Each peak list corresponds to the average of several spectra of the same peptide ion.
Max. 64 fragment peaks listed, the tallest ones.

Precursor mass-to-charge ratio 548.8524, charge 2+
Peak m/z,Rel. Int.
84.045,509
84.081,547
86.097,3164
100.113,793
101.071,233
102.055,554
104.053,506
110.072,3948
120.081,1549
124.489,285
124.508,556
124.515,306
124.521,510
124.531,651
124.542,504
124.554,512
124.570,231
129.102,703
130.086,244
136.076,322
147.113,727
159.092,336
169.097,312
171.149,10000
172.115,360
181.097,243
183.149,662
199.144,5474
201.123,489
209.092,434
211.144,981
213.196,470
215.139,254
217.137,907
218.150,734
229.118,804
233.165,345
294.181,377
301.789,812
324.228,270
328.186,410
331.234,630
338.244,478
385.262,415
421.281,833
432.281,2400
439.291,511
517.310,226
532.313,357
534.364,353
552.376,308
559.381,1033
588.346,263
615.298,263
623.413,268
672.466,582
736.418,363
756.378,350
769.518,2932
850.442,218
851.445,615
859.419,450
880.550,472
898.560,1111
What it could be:
* VVEPLI[Methyl]TLAK (99%)
Theoretical neutral mass: 1095.6903 Da
Source protein: Large ribosomal subunit protein bL17 (rplQ, P0AG44)
Residues: 47-56
Taxon: Escherichia coli
Assignments:
ion	m/z
E-H2O immonium	84.045
K-NH3 immonium	84.081
L/I immonium	86.097
E immonium	102.055
y1-H2O	129.102
y1-NH3	130.086
y1	147.113
a2	171.149
internal-PL-CO	183.149
b2	199.144
y2-NH3	201.123
internal-PL	211.144
internal-TL	215.139
y2	218.150
internal-VE	229.118
b3	328.186
y3	331.234
internal-PLI[Methyl]	338.244
y7²⁺	385.262
y4	432.281
internal-PLI[Methyl]T	439.291
internal-PLI[Methyl]TL	552.376
y5	559.381
internal-PLI[Methyl]TLA	623.413
y6	672.466
y7	769.518
y8-H2O	880.550
y8	898.560

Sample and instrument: The sample was sourced from Escherichia coli. The technique used to fragment the peptides was HCD.